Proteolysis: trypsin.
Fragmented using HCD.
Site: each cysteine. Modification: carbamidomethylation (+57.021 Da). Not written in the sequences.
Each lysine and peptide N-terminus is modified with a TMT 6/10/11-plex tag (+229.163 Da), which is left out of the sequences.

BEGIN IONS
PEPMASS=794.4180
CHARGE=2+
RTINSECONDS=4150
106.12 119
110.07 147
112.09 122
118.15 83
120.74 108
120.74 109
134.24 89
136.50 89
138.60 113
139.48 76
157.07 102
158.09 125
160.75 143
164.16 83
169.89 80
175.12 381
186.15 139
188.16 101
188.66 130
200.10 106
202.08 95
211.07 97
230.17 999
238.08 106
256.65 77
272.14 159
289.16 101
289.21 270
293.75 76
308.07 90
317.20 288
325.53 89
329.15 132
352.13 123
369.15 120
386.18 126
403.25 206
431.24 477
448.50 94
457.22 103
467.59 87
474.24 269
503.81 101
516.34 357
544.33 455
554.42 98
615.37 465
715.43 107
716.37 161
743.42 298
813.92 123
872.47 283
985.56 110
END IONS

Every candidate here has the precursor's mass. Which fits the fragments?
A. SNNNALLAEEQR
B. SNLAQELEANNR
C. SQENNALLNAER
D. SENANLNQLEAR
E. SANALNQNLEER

Result: B, SNLAQELEANNR.

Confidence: high
Peaks accounted for:
175.12 y1
289.16 y2
474.24 y4
716.37 y6
317.20 b1
431.24 b2
544.33 b3
615.37 b4
743.42 b5
872.47 b6
985.56 b7
158.09 y1-NH3
272.14 y2-NH3
386.18 y3-NH3
457.22 y4-NH3
289.21 a1
403.25 a2
516.34 a3
715.43 a5
200.10 AQ internal
329.15 AQE internal
112.09 Imm-R-NH3
230.17 cleaved tag